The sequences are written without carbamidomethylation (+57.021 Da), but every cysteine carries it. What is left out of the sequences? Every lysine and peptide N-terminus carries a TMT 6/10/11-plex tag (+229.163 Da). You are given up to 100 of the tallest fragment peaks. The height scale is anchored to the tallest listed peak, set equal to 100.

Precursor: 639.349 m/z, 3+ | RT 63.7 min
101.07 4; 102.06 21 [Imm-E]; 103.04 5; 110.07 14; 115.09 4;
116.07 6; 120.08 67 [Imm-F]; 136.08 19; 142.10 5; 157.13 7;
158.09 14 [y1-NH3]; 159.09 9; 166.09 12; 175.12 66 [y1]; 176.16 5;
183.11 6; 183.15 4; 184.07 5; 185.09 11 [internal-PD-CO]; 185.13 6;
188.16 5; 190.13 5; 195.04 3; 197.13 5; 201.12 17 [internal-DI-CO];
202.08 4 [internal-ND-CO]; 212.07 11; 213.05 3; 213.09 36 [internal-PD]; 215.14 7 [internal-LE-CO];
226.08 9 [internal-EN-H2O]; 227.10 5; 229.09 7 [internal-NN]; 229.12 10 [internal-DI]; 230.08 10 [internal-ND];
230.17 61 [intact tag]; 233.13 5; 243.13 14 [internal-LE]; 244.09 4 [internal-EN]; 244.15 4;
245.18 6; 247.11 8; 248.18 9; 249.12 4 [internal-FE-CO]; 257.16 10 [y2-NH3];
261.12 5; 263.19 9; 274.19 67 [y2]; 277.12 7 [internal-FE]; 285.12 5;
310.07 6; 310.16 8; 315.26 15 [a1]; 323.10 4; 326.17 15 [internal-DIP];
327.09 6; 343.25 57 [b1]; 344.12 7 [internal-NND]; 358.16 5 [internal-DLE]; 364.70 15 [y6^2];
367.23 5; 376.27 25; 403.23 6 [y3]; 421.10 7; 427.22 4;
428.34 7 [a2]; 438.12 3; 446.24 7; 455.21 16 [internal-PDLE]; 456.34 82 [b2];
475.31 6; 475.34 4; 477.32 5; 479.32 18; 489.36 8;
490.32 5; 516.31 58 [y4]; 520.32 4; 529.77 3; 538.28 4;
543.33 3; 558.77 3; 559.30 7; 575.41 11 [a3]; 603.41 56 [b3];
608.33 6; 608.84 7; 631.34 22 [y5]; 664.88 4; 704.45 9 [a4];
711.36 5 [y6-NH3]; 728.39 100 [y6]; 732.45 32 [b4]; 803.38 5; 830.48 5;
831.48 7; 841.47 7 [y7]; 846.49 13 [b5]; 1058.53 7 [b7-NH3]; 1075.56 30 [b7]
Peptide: LLFENNDIPDLEVR
Confidence: confident, 99%
Modified residues: only the fixed ones
Chemical formula: C83[13C]4H139N20[15N]O27
Theoretical neutral mass: 1915.0254 Da
Share of listed intensity explained: 73%
Bond coverage: 12 of 13
Source protein: Antiviral innate immune response effector IFIT1 (Ifit1, Q64282)
Observed mass: 1915.025 Da
Stretches of unproven order: N6-D7

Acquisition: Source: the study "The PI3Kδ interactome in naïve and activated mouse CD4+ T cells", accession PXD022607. The material is from Mus musculus. Conditions of this sample: material: CD4+ T cell blasts; extract: streptavidin affinity purification; mixed: p110δ-AviTag vs control pull-down, unstimulated vs TCR-stimulated. Digest: trypsin. The fragmentation method was HCD, and the measurements were made on Q Exactive Plus.